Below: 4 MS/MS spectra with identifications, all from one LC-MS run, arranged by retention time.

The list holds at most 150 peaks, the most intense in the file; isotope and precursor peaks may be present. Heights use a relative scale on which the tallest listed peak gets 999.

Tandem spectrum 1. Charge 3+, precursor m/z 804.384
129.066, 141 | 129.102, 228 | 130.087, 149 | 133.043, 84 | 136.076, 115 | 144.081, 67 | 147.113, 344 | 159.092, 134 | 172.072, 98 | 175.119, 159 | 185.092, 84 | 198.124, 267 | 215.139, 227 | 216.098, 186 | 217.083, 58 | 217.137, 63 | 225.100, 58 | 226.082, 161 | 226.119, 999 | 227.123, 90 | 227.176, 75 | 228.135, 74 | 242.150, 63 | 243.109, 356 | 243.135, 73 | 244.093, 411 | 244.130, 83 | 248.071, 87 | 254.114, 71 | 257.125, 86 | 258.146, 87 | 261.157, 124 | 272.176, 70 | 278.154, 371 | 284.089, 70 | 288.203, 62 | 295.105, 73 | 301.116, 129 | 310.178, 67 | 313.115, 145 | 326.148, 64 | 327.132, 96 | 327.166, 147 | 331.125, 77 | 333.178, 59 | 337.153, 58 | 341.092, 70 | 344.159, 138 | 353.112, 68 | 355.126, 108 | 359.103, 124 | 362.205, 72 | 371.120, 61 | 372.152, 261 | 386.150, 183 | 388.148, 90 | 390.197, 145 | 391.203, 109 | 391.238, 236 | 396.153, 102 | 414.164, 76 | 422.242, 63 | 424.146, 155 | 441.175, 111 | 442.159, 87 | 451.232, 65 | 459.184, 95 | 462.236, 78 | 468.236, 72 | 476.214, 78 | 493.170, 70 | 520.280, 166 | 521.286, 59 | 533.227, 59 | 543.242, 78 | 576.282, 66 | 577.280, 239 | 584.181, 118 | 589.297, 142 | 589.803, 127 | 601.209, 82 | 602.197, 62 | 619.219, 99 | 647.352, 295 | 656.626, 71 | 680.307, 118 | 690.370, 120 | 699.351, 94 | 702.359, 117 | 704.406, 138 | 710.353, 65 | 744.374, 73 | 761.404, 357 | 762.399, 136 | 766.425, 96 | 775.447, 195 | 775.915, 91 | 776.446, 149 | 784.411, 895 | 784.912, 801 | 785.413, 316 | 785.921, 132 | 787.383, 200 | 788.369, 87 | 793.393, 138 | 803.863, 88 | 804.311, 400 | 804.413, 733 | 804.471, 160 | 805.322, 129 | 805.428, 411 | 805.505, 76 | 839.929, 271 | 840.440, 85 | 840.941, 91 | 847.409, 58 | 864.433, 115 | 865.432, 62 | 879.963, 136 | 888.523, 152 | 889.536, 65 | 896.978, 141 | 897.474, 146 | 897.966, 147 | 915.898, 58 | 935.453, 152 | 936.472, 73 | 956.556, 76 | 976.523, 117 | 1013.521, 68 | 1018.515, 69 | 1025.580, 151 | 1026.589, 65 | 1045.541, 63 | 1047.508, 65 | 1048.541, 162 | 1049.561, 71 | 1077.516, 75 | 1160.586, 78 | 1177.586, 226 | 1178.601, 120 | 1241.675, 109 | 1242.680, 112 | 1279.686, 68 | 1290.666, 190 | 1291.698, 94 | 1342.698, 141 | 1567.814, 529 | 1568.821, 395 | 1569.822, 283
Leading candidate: AGNESC(cam)PQPQTSEHLAAIEIMK, probability 99%
Neutral mass: 2410.130 Da
Peaks accounted for: 129.066 = b2 | 129.102 = y1-18 | 130.087 = y1-17 | 133.043 = immonium C(cam) | 147.113 = y1 | 225.100 = b3-18 | 226.082 = b3-17 | 243.109 = b3 | 278.154 = y2 | 301.116 = internal-GNE | 313.115 = internal-NES-18 | 327.166 = internal-PQT | 331.125 = internal-NES | 344.159 = a4 | 355.126 = b4-17 | 372.152 = b4 | 386.150 = internal-C(cam)PQ | 388.148 = internal-GNES | 391.238 = y3 | 441.175 = b5-18 | 442.159 = b5-17 | 451.232 = internal-PQPQ | 459.184 = b5 | 520.280 = y4 | 521.286 = y4 13C | 543.242 = internal-PQTSE | 601.209 = b6-18 | 619.219 = b6 | 704.406 = y6 | 784.411 = y14^2 | 784.912 = y14^2 13C | 785.413 = y14^2 13C2 | 785.921 = y14^2 13C3 | 839.929 = y15-17^2 | 888.523 = y8 | 1025.580 = y9 | 1026.589 = y9 13C | 1342.698 = y12 | 1567.814 = y14 | 1568.821 = y14 13C | 1569.822 = y14 13C2

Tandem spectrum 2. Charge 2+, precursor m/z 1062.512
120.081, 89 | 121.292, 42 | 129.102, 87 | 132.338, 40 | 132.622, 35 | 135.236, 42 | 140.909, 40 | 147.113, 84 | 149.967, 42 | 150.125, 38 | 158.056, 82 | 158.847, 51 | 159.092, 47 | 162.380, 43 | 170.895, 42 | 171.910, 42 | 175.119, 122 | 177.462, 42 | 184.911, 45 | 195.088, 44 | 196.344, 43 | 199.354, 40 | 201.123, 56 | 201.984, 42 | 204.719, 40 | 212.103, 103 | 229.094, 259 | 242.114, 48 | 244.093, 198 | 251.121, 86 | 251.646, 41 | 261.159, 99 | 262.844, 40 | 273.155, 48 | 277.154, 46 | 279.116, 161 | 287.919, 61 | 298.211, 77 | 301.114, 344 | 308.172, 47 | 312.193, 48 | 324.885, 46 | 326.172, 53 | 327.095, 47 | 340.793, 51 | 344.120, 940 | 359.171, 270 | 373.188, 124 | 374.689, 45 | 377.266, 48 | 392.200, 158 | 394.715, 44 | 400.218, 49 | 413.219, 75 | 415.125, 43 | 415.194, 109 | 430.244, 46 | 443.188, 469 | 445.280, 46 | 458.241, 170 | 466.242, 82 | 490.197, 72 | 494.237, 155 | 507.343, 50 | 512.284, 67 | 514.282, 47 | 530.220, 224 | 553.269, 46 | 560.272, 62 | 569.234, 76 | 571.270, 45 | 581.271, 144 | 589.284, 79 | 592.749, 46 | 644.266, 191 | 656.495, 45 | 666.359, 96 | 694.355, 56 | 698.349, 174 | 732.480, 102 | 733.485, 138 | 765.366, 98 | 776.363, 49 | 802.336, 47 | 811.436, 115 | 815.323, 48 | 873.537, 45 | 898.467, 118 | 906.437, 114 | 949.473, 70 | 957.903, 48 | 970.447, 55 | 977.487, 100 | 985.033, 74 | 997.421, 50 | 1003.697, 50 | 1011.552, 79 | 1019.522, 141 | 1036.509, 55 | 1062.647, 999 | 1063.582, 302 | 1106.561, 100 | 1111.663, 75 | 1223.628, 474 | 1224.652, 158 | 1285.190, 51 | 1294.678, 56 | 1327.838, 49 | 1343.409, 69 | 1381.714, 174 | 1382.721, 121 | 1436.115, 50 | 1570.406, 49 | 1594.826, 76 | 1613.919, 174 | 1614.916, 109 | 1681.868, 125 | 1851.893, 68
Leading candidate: (carb)-GGADVSGGVSAPDISLGEGHLSV, probability 99%
Organism: Homo sapiens | Neutral mass: 2123.009 Da
Peaks accounted for: 158.056 = b2 | 229.094 = b3 | 244.093 = internal-GAD | 308.172 = internal-GHL | 326.172 = internal-PDI | 344.120 = b4 | 415.194 = a5 | 443.188 = b5 | 512.284 = y5 | 530.220 = b6 | 569.234 = b7-18 | 644.266 = b8 | 698.349 = y7 | 811.436 = y8 | 898.467 = y9 | 1011.552 = y10 | 1223.628 = y12 | 1294.678 = y13 | 1381.714 = y14 | 1382.721 = y14 13C | 1594.826 = y17 | 1681.868 = y18

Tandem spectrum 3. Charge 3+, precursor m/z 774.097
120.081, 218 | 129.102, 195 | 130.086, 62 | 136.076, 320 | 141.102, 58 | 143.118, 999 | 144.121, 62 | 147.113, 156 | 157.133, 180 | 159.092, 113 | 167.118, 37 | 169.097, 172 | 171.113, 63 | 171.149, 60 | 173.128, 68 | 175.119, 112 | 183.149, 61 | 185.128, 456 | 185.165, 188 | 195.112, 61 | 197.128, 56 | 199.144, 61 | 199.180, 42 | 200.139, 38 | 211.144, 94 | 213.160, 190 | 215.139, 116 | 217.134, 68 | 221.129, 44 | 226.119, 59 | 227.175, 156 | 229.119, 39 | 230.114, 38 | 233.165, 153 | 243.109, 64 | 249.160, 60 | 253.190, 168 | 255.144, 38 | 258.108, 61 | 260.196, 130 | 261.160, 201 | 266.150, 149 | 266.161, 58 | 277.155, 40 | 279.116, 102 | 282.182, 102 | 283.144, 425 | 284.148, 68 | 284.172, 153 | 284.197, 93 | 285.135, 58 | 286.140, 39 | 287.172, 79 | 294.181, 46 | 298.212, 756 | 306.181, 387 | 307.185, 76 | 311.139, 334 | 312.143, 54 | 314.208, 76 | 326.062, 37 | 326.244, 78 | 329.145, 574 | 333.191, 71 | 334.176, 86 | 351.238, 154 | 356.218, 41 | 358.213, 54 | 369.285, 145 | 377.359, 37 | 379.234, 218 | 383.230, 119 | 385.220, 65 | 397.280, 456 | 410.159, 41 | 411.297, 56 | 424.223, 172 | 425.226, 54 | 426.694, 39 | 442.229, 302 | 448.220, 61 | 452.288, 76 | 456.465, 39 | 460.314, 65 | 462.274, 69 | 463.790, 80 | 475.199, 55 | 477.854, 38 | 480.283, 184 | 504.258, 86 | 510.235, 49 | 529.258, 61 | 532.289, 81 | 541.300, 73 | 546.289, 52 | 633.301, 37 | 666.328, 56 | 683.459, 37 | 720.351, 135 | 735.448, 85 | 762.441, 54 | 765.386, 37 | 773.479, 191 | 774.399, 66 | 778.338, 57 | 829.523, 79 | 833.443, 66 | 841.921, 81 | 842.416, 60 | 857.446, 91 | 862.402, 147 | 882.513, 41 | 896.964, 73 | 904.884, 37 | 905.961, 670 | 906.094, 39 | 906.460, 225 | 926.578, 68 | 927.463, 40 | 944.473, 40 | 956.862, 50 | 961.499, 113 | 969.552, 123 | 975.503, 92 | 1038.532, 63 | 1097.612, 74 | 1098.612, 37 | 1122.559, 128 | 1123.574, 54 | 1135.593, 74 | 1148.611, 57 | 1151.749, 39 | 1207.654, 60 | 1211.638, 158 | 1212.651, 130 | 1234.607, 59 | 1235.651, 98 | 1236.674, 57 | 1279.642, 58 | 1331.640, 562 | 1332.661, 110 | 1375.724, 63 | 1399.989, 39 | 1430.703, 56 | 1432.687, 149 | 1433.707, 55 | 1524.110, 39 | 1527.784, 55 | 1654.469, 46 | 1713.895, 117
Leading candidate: ALLVIPPAITPGTDQLGMFTHK, probability 99%
Organism: Homo sapiens | Neutral mass: 2319.269 Da
Peaks accounted for: 120.081 = immonium F | 129.102 = y1-18 | 130.086 = y1-17 | 147.113 = y1 | 157.133 = a2 | 167.118 = b2-18 | 185.128 = b2 | 266.150 = internal-PPA | 266.161 = y2-18 | 282.182 = internal-PAI | 284.172 = y2 | 298.212 = b3 | 326.244 = internal-LLV | 369.285 = a4 | 379.234 = internal-IPPA | 383.230 = internal-PAIT | 385.220 = y3 | 397.280 = b4 | 480.283 = internal-PPAIT | 532.289 = y4 | 666.328 = y12^2 | 720.351 = y6 | 833.443 = y7 | 857.446 = y16^2 | 896.964 = y17-18^2 | 905.961 = y17^2 | 906.460 = y17^2 13C | 944.473 = y8-17 | 961.499 = y8 | 1234.607 = y11 | 1331.640 = y12 | 1432.687 = y13 | 1527.784 = y14-18 | 1713.895 = y16

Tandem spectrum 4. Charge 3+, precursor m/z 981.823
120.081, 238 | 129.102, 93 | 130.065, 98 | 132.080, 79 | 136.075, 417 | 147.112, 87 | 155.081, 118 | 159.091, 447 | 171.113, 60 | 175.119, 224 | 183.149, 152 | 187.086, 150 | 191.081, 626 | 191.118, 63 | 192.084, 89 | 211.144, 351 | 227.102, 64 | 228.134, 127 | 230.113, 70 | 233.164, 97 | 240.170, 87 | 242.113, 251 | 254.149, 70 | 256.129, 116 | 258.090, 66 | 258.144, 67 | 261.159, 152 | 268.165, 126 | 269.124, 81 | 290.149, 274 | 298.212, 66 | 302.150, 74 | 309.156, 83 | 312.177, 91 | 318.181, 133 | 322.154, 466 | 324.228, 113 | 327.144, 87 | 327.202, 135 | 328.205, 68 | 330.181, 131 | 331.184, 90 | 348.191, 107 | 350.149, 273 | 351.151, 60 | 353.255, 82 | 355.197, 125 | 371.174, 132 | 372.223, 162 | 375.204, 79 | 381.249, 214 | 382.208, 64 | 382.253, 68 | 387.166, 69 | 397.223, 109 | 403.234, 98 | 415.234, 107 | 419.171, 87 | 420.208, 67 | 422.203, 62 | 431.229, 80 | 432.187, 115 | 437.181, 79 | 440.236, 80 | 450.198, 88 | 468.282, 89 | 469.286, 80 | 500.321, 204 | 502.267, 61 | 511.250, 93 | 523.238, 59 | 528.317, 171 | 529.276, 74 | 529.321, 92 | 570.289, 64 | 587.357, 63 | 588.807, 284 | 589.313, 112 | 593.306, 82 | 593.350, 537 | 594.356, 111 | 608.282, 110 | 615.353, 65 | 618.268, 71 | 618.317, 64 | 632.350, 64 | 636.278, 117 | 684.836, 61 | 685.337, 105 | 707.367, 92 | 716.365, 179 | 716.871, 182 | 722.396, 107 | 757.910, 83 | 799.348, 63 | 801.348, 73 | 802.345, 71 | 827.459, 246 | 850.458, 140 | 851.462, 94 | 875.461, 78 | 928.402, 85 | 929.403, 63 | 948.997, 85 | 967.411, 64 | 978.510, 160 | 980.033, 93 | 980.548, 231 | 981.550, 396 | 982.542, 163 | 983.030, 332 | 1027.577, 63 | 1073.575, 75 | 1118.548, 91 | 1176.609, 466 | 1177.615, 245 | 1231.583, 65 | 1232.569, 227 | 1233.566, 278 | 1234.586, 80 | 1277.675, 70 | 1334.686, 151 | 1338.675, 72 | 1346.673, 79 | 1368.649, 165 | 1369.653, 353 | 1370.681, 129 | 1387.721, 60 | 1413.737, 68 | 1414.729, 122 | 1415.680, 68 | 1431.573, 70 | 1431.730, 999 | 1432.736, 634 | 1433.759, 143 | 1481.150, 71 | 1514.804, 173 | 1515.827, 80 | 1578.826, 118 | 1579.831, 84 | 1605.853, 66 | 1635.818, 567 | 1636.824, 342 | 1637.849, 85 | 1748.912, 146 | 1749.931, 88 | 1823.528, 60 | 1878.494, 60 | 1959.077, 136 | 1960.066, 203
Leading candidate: YWSAAGYWPLIGFPGTPTQQEPALHR, probability 99%
Organism: Homo sapiens | Neutral mass: 2942.447 Da
Peaks accounted for: 120.081 = immonium F | 136.075 = immonium Y | 155.081 = internal-PG | 159.091 = immonium W | 171.113 = internal-IG | 175.119 = y1 | 183.149 = internal-PL-28 | 211.144 = internal-PL | 227.102 = internal-EP | 230.113 = internal-TQ | 256.129 = internal-PGT | 302.150 = internal-GFP | 312.177 = y2 | 318.181 = internal-IGF | 322.154 = a2 | 324.228 = internal-PLI | 350.149 = b2 | 351.151 = b2 13C | 381.249 = internal-PLIG | 382.253 = internal-PLIG 13C | 397.223 = internal-WPL | 415.234 = internal-IGFP | 419.171 = b3-18 | 437.181 = b3 | 528.317 = internal-PLIGF | 529.321 = internal-PLIGF 13C | 588.807 = y10^2 | 589.313 = y10^2 13C | 593.350 = y5 | 594.356 = y5 13C | 608.282 = a6 | 618.268 = b6-18 | 636.278 = b6 | 707.367 = y13-18^2 | 716.365 = y13^2 | 716.871 = y13^2 13C | 722.396 = y6 | 799.348 = b7 | 850.458 = y7 | 851.462 = y7 13C | 967.411 = b8-18 | 978.510 = y8 | 980.033 = y18^2 | 1176.609 = y10 | 1177.615 = y10 13C | 1277.675 = y11 | 1334.686 = y12 | 1413.737 = y13-18 | 1414.729 = y13-17 | 1431.730 = y13 | 1432.736 = y13 13C | 1578.826 = y14 | 1579.831 = y14 13C | 1635.818 = y15 | 1636.824 = y15 13C | 1748.912 = y16

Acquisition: Organism of origin: Homo sapiens. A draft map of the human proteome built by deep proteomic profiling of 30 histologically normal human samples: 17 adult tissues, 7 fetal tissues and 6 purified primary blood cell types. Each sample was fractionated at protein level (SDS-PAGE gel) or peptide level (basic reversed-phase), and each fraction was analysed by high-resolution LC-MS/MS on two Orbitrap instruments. Experimental condition: clinical group: histologically normal; time: adult; material: monocytes; extract: basic reversed-phase peptide fractionation; method: basic reversed-phase fractionation, LTQ Orbitrap Elite; fraction: 06. Fragmented using HCD.